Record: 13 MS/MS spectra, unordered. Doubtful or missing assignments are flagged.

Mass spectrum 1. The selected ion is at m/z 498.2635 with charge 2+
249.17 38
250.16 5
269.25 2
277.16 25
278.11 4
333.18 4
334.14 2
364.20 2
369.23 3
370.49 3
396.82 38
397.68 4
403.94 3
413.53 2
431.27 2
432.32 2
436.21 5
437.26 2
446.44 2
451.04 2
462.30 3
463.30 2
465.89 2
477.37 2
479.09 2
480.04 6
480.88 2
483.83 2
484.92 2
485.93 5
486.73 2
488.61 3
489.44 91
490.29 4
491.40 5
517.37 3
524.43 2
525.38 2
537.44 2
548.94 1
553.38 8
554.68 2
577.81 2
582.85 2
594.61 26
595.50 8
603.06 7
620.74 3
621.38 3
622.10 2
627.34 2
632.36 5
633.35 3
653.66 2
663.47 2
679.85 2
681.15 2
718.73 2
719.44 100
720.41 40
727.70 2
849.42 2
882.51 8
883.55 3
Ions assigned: y2 +WK at 333.18, y4 +AL at 517.37, y5 +D at 632.36, y6 +S at 719.44, y7 +Y at 882.51, b2 +LY at 277.16, b3 +S at 364.20, b6 +DAL at 663.47, b7 +W at 849.42, a2 at 249.17, precursor-H2O++ at 489.44, y5 iso1 at 633.35, y6 iso1 at 720.41, y7 iso1 at 883.55
Call: LYSDALWK
Match confidence: 0.99
Mass error: +0.1 ppm | Intensity explained: 62% | Cleavages seen: 6 of 7 | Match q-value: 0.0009 | Source protein: S1 motif domain-containing protein (CHLRE_09g403182v5, A0A2K3DF59) | Protein positions: 891-898 | Protein's organism: Chlamydomonas reinhardtii | Measured neutral mass: 994.512 Da

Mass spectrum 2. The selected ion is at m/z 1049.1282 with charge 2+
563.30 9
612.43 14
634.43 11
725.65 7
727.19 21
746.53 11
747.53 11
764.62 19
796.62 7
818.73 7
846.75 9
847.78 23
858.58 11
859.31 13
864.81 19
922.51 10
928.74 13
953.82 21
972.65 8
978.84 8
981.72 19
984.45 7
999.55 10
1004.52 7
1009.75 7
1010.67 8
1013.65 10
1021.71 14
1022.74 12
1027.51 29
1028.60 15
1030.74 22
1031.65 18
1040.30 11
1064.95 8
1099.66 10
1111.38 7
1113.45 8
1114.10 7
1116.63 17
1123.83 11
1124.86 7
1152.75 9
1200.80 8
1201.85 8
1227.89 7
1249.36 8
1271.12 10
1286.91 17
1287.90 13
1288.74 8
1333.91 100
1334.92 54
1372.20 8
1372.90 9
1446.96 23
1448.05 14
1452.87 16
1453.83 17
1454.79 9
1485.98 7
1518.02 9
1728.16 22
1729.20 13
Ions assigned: y6 at 612.43, y7 +L at 725.65, y8 +A at 796.62, y11 +GGA at 981.72, y13 +AA at 1123.83, y15 +PL at 1333.91, y16 +L at 1446.96, y17 +A at 1518.02, y19 +PL at 1728.16, y19++ at 864.81, y20++ +Q at 928.74, b7 at 764.62, b11 at 1116.63, b15 at 1372.90, b16 +L at 1485.98, b6-NH3 at 634.43, b7-H2O at 746.53, b11-NH3 at 1099.66, precursor-H2O++ at 1040.30, y13 iso1 at 1124.86, y15 iso1 at 1334.92, y16 iso1 at 1448.05, y19 iso1 at 1729.20
Call: QLQPLALPLAAGGAALGPALVR
Match confidence: 0.90
Mass error: -2.5 ppm | Intensity explained: 47% | Cleavages seen: 10 of 21 | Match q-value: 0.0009 | Source protein: ATP-dependent RNA helicase (CHLRE_16g661900v5, A0A2K3CTK9) | Protein positions: 448-469 | Protein's organism: Chlamydomonas reinhardtii | Measured neutral mass: 2096.242 Da

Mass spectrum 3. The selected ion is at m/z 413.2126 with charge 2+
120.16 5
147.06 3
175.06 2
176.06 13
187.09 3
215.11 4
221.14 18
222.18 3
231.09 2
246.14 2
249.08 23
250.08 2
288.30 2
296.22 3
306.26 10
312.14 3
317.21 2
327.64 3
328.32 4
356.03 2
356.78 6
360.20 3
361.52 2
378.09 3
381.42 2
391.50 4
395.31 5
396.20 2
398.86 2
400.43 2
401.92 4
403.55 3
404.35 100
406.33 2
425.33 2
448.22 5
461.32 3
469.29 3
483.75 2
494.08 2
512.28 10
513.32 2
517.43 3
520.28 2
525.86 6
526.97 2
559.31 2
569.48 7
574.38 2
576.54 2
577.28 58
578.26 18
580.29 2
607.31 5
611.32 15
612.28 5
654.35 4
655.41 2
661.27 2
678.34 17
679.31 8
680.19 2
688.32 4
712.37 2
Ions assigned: y1 +K at 147.06, y2 +V at 246.14, y3 +A at 317.21, y4 +M at 448.22, y5 +E at 577.28, y6 +T at 678.34, b2 +FT at 249.08, b3 +E at 378.09, b6 +MAV at 679.31, b3-H2O at 360.20, a2 at 221.14, precursor-H2O++ at 404.35, y5 iso1 at 578.26, b6 iso1 at 680.19
Call: FTEMAVK
Match confidence: 0.99
Mass error: +0.5 ppm | Intensity explained: 59% | Cleavages seen: 6 of 6 | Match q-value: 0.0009 | Source protein: Pyruvate kinase (CHLRE_06g280950v5, A0A2K3DPM5) | Protein positions: 146-152 | Protein's organism: Chlamydomonas reinhardtii | Measured neutral mass: 824.411 Da

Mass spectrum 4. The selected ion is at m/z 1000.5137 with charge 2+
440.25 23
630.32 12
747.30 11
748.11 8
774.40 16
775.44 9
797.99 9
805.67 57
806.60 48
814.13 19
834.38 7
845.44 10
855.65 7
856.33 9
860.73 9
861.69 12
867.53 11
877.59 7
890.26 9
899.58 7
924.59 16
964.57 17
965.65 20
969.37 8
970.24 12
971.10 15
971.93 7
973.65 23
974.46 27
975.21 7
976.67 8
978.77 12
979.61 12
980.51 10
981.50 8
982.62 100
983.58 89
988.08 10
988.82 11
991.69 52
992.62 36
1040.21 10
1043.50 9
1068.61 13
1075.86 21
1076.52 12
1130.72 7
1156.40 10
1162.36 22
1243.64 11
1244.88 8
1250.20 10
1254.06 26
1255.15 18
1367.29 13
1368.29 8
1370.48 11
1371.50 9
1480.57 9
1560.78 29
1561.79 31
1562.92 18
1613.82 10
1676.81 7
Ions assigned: y6 at 630.32, y16 at 1560.78, b4 at 440.25, b14 at 1370.48, y8-NH3 at 855.65, a11 at 969.37, precursor-H2O++ at 991.69, b14 iso1 at 1371.50, y16 iso1 at 1561.79
Call: RPADAAAAGTDMLELVATAR
Match confidence: 0.60
Other possibilities: something unlisted - 0.40
Measured neutral mass: 1999.013 Da

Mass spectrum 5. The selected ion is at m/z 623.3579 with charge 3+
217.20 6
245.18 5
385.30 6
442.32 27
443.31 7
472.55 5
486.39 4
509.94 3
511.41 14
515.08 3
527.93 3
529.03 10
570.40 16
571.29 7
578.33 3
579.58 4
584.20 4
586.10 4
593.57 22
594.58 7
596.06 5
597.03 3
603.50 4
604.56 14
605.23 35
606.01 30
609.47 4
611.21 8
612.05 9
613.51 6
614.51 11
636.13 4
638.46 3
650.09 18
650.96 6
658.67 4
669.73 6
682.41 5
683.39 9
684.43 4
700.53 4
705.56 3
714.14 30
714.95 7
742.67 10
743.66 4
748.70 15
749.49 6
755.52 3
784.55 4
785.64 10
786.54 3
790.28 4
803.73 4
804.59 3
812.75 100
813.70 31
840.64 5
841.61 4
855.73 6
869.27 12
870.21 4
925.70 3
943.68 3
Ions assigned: y3 +PLR at 385.30, y4 +G at 442.32, y5 +Q at 570.40, y13++ at 748.70, y15++ +GA at 812.75, y16++ +L at 869.27, b2 +ML at 245.18, b9 at 943.68, b10++ +L at 529.03, b12++ +EL at 650.09, b13++ +Q at 714.14, b14++ +G at 742.67, a2 at 217.20, y10++ or b11++ at 593.57, b7 or y6 at 683.39, y4 iso1 at 443.31, y5 iso1 at 571.29
Call: MLGAGRPFILELQGPLR
Match confidence: 0.99
Mass error: +0.9 ppm | Intensity explained: 48% | Cleavages seen: 8 of 16 | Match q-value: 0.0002 | Source protein: tRNA pseudouridine(55) synthase (CHLRE_12g506900v5, A0A2K3D2W1) | Protein positions: 724-740 | Protein's organism: Chlamydomonas reinhardtii | Measured neutral mass: 1867.052 Da

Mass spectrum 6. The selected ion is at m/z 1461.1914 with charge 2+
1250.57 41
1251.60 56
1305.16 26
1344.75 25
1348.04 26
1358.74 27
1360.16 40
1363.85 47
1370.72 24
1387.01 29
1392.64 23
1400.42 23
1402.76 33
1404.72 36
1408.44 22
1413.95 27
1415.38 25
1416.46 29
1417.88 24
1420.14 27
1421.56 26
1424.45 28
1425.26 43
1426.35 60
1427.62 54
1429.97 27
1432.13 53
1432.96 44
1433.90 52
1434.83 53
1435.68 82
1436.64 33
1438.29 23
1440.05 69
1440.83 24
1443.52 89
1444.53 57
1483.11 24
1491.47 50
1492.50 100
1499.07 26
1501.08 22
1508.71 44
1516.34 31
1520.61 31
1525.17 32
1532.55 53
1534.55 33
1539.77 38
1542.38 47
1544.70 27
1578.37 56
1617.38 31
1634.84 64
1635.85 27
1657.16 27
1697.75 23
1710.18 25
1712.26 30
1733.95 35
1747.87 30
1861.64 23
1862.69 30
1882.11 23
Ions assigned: y11 at 1250.57, y12 +L at 1363.85, y13 +A at 1434.83, y13-NH3 at 1417.88
Call: GQEPDEFEEQVAQALFDLEATNAELK
Match confidence: 0.60
Other possibilities: something unlisted - 0.40
Measured neutral mass: 2920.368 Da

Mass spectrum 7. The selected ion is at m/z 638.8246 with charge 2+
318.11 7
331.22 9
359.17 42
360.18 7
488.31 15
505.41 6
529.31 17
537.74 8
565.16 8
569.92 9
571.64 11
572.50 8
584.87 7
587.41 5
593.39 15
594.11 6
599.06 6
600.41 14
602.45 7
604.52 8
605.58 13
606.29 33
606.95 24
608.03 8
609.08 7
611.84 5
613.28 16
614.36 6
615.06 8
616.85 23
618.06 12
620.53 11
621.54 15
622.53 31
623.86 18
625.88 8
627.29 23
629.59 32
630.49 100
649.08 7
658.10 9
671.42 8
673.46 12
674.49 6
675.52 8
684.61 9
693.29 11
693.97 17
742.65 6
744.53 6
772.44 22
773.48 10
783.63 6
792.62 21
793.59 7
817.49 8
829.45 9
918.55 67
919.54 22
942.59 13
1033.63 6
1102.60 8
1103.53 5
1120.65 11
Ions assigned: y4 at 505.41, y5 +V at 604.52, y6 +A at 675.52, y8 +AA at 817.49, y9 +T at 918.55, y10 +D at 1033.63, y11 +S at 1120.65, b3 +RSD at 359.17, b6 +TAA at 602.45, b7 +A at 673.46, b8 +V at 772.44, b9 +G at 829.45, b10 +L at 942.59, y2-NH3 at 318.11, y4-NH3 at 488.31, y5-NH3 at 587.41, a3 at 331.22, a8 at 744.53, precursor-H2O++ at 629.59, b3 iso1 at 360.18, b7 iso1 at 674.49, b8 iso1 at 773.48, y9 iso1 at 919.54
Call: RSDTAAAVGLC[Carbamidomethyl]R
Match confidence: 0.99
Mass error: -0.6 ppm | Intensity explained: 37% | Cleavages seen: 9 of 11 | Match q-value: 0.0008 | Source protein: Peptidase M11 gametolysin domain-containing protein (CHLRE_03g170850v5, A0A2K3DX32) | Protein positions: 619-630 | Protein's organism: Chlamydomonas reinhardtii | Measured neutral mass: 1275.635 Da

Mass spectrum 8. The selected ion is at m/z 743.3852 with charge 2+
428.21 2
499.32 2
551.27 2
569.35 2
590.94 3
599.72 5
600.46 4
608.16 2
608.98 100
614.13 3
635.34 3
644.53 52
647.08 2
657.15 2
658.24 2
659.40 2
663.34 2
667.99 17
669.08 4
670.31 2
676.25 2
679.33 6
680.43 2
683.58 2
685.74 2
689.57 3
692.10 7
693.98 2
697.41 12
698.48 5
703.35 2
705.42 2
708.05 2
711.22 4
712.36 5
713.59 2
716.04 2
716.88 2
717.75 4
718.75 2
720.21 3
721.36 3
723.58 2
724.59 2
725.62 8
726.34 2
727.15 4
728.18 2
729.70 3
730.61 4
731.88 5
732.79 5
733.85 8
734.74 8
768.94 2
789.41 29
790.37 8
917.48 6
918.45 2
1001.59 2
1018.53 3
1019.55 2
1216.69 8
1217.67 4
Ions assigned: y7 at 789.41, y8 +Q at 917.48, y9 +T at 1018.53, y11 +PT at 1216.69, y11++ at 608.98, y12++ +A at 644.53, y13++ +V at 693.98, b7 at 697.41, b7-H2O at 679.33, precursor-H2O++ at 734.74, b7 iso1 at 698.48, y7 iso1 at 790.37, y8 iso1 at 918.45, y9 iso1 at 1019.55, y11 iso1 at 1217.67
Call: VVAPTTQPSQQSSR
Match confidence: 0.99
Mass error: -1.7 ppm | Intensity explained: 61% | Cleavages seen: 6 of 13 | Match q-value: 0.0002 | Source protein: HIT domain-containing protein (CHLRE_06g297904v5, A0A2K3DQR5) | Protein positions: 99-112 | Protein's organism: Chlamydomonas reinhardtii | Measured neutral mass: 1484.756 Da

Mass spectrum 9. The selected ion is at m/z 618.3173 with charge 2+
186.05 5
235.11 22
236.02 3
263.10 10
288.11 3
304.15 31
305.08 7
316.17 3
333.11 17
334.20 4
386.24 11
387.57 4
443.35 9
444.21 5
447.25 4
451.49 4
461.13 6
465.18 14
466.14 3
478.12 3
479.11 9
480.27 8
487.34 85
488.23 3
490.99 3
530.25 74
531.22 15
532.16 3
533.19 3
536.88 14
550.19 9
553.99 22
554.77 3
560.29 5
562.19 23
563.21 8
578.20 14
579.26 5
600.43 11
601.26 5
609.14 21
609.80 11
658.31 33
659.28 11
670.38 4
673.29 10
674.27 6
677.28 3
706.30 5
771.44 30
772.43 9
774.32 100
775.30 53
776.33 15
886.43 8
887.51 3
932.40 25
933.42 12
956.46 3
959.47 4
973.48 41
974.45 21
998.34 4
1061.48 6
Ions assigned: y2 +ER at 304.15, y4 +PE at 530.25, y5 +K at 658.31, y6 +L at 771.44, y6++ at 386.24, y7 +D at 886.43, y8 +S at 973.48, y8++ at 487.34, y9++ +V at 536.88, b2 +YV at 263.10, b4 +SD at 465.18, b5 +L at 578.20, b6 +K at 706.30, b8 +PE at 932.40, b9 +E at 1061.48, y8-NH3 at 956.46, b3-NH3 at 333.11, b4-H2O at 447.25, b5-H2O at 560.29, a2 at 235.11, precursor-H2O++ at 609.14, b4 iso1 at 466.14, y4 iso1 at 531.22, b5 iso1 at 579.26, y5 iso1 at 659.28, y6 iso1 at 772.43, y7 iso1 at 887.51, b8 iso1 at 933.42, y8 iso1 at 974.45
Call: YVSDLKPEER
Match confidence: 0.99
Mass error: +0.6 ppm | Intensity explained: 59% | Cleavages seen: 8 of 9 | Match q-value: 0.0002 | Measured neutral mass: 1234.620 Da

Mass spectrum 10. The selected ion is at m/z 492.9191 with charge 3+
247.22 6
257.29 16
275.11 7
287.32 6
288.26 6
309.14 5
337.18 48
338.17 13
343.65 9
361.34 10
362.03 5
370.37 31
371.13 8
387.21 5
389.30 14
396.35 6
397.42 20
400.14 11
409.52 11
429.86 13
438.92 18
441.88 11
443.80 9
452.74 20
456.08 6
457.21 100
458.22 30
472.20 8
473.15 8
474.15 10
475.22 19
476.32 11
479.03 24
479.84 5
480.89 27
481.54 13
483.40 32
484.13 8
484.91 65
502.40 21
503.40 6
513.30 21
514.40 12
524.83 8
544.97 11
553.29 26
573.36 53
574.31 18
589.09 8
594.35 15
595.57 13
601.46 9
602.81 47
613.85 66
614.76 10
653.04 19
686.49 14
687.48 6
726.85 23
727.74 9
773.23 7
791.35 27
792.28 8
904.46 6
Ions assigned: y3 +LEK at 389.30, y4 +L at 502.40, y5 +A at 573.36, y5++ at 287.32, y6 +I at 686.49, y12++ at 653.04, b4 at 361.34, b8 at 791.35, b8++ at 396.35, b9 +I at 904.46, b9++ at 452.74, b11++ +AL at 544.97, b12++ +L at 601.46, b5-H2O at 472.20, b8-H2O++ at 387.21, y4 iso1 at 503.40, y5 iso1 at 574.31, y6 iso1 at 687.48, b8 iso1 at 792.28
Call: ATSTEGDEIALLEK
Match confidence: 0.90
Mass error: -0.0 ppm | Intensity explained: 23% | Cleavages seen: 7 of 13 | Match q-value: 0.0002 | Source protein: Phosphoglycerate dehydrogenase (CHLRE_07g344550v5, A0A2K3DKU5) | Protein positions: 45-58 | Protein's organism: Chlamydomonas reinhardtii | Measured neutral mass: 1475.735 Da

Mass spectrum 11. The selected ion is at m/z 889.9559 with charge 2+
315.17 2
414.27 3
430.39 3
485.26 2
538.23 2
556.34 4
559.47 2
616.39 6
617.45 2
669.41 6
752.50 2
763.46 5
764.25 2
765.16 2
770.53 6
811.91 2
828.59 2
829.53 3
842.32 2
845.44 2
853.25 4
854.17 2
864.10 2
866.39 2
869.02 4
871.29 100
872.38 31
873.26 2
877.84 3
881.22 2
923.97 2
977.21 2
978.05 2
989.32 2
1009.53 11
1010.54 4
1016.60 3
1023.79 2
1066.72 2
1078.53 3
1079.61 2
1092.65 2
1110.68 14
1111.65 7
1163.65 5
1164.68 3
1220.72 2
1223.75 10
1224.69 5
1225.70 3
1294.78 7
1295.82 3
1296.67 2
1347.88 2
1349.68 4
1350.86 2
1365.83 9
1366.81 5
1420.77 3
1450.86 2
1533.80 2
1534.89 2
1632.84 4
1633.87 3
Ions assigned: y4 at 430.39, y5 +E at 559.47, y6 +G at 616.39, y7 +F at 763.46, y9 +DM at 1009.53, y10 +T at 1110.68, y11 +L at 1223.75, y12 +A at 1294.78, y13 +A at 1365.83, b3 +DQA at 315.17, b4 +V at 414.27, b6 +AA at 556.34, b7 +L at 669.41, b8 +T at 770.53, b10 +DM at 1016.60, b11 +F at 1163.65, b12 +G at 1220.72, b13 +E at 1349.68, b14 +A at 1420.77, b15 +L at 1533.80, b16 +V at 1632.84, y10-H2O at 1092.65, y13-H2O at 1347.88, b8-H2O at 752.50, precursor-H2O++ at 881.22, y6 iso1 at 617.45, y9 iso1 at 1010.54, y10 iso1 at 1111.65, b11 iso1 at 1164.68, y11 iso1 at 1224.69, y12 iso1 at 1295.82, b13 iso1 at 1350.86, y13 iso1 at 1366.81, b15 iso1 at 1534.89, b16 iso1 at 1633.87
Call: DQAVAALTDMFGEALVK
Match confidence: 0.99
Mass error: +2.9 ppm | Intensity explained: 45% | Cleavages seen: 13 of 16 | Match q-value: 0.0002 | Source protein: TOG domain-containing protein (CHLRE_03g149800v5, A0A2K3DVM6) | Protein positions: 598-614 | Protein's organism: Chlamydomonas reinhardtii | Measured neutral mass: 1777.897 Da

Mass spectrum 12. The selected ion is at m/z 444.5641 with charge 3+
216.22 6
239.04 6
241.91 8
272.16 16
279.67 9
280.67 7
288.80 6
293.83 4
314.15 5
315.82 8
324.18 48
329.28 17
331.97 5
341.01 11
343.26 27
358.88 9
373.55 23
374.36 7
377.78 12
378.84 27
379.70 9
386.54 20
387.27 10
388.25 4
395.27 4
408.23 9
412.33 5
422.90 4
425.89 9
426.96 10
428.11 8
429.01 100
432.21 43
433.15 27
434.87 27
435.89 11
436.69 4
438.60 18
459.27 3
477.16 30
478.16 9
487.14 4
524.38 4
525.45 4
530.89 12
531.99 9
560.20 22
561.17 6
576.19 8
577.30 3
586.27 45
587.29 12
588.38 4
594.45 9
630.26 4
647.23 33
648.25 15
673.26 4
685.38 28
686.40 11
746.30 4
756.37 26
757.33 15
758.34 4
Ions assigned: y2 +PR at 272.16, y3 +C[Carbamidomethyl] at 432.21, y4 +Q at 560.20, y5 +S at 647.23, y5++ at 324.18, y6 +V at 746.30, y10++ at 594.45, b5 at 487.14, b6 +V at 586.27, b6++ at 293.83, b7 +V at 685.38, b7++ at 343.26, b10++ +SQC[Carbamidomethyl] at 530.89, y5-NH3 at 630.26, b8-H2O++ at 377.78, a5 at 459.27, precursor-H2O+++ at 438.60, y4 iso1 at 561.17, b6 iso1 at 587.29, y5 iso1 at 648.25, b7 iso1 at 686.40
Call: SGDKVVVSQC[Carbamidomethyl]PR
Match confidence: 0.99
Mass error: +3.1 ppm | Intensity explained: 41% | Cleavages seen: 7 of 11 | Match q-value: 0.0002 | Source protein: Pyruvate kinase (CHLRE_02g147900v5, A0A2K3E3L1) | Protein positions: 547-558 | Protein's organism: Chlamydomonas reinhardtii | Measured neutral mass: 1330.670 Da

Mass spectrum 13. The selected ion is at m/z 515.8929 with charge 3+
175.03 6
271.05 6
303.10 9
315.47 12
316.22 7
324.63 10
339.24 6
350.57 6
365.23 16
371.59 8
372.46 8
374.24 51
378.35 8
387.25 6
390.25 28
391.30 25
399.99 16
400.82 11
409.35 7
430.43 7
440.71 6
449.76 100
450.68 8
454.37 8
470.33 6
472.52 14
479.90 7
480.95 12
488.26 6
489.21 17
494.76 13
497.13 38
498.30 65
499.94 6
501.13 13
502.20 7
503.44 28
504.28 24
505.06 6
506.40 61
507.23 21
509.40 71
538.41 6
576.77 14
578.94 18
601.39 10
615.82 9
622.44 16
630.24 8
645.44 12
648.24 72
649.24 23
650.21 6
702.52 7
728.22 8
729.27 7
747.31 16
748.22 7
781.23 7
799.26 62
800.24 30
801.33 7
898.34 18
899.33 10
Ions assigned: y1 +R at 175.03, y2 +Q at 303.10, y3 +S at 390.25, y5 +EE at 648.24, y5++ at 324.63, y6 +V at 747.31, y6++ at 374.24, b6 at 728.22, b7 +A at 799.26, b8 +V at 898.34, b8++ at 449.76, b10++ +EE at 578.94, b11++ +S at 622.44, y5-H2O at 630.24, b7-H2O at 781.23, b8-H2O++ at 440.71, y5 iso1 at 649.24, y6 iso1 at 748.22, b7 iso1 at 800.24, b8 iso1 at 899.33
Call: C[Carbamidomethyl]FGFDTAVEESQR
Match confidence: 0.99
Mass error: +0.2 ppm | Intensity explained: 44% | Cleavages seen: 6 of 12 | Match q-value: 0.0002 | Source protein: Phosphofructokinase domain-containing protein (CHLRE_12g553250v5, A8IYM0) | Protein positions: 295-307 | Protein's organism: Chlamydomonas reinhardtii | Measured neutral mass: 1544.657 Da

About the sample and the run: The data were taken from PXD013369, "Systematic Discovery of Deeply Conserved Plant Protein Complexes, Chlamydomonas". Sample source (organism): Chlamydomonas reinhardtii. Co-fractionation mass spectrometry (CF-MS) of Chlamydomonas reinhardtii native protein extracts, used to find conserved plant protein complexes. Whole-organism extract of strain UTEX 90 was separated by size exclusion and by ion exchange chromatography. An attempted nuclear extract of the cell-wall-less strain UTEX 2337 was separated by size exclusion. Each fraction was analysed by LC-MS/MS. Proteins were digested with trypsin. Fragment tolerance: 0.5 m/z.